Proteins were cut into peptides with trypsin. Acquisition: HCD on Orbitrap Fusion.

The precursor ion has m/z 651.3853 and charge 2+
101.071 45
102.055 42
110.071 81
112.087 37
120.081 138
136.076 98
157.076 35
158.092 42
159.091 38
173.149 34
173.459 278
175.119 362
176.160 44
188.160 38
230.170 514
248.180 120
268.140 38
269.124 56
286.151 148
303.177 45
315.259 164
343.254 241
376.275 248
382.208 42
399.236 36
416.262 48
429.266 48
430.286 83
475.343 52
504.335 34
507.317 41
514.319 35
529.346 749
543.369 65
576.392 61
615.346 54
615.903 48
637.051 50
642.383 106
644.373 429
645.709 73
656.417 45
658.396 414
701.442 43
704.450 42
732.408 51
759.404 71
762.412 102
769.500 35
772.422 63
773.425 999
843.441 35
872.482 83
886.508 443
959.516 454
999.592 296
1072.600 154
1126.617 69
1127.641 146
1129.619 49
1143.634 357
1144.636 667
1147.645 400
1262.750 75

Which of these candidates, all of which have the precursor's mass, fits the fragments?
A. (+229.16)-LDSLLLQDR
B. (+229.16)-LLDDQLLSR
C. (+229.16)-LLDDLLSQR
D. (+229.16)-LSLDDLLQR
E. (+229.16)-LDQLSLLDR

Candidate D, (+229.16)-LSLDDLLQR.

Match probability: 99%
Peak identities: [(101.071, "immonium Q"), (112.087, "immonium R-NH3"), (158.092, "y1-NH3"), (175.119, "y1"), (230.170, "intact tag"), (286.151, "y2-NH3"), (303.177, "y2"), (315.259, "a1"), (343.254, "b1"), (399.236, "y3-NH3"), (416.262, "y3"), (430.286, "b2"), (529.346, "y4"), (543.369, "b3"), (642.383, "parent-H2O 2+"), (644.373, "y5"), (658.396, "b4"), (759.404, "y6"), (773.425, "b5"), (872.482, "y7"), (886.508, "b6"), (959.516, "y8"), (999.592, "b7"), (1127.641, "b8")]